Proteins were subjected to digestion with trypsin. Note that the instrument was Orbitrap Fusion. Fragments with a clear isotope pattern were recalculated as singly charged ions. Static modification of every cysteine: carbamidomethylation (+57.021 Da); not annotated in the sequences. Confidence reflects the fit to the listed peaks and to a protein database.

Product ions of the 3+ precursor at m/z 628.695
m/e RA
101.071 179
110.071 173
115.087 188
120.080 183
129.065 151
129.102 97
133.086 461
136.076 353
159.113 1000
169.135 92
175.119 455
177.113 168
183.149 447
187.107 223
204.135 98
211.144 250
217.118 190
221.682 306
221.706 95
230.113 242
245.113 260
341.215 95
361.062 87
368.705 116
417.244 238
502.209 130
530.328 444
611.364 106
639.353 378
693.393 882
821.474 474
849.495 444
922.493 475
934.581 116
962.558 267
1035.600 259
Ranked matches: {"GATGRPVPLLTQYLLER": 0.99}
Modified residues: none
Formula: C85H142N24O24
Calculated monoisotopic mass: 1883.0629 Da
Intensity explained: 54%
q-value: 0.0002
Neutral mass: 1883.063 Da
Peak assignments: 175.12 [y1] | 417.24 [y3] | 530.33 [y4] | 693.39 [y5] | 922.49 [y7] | 1035.60 [y8] | 129.07 [b2] | 230.11 [b3] | 639.35 [b7] | 368.71 [b8^2] | 849.50 [b9] | 101.07 [a2] | 611.36 [a7] | 183.15 [int. PL-CO] | 211.14 [int. PL] | 136.08 [Imm-Y]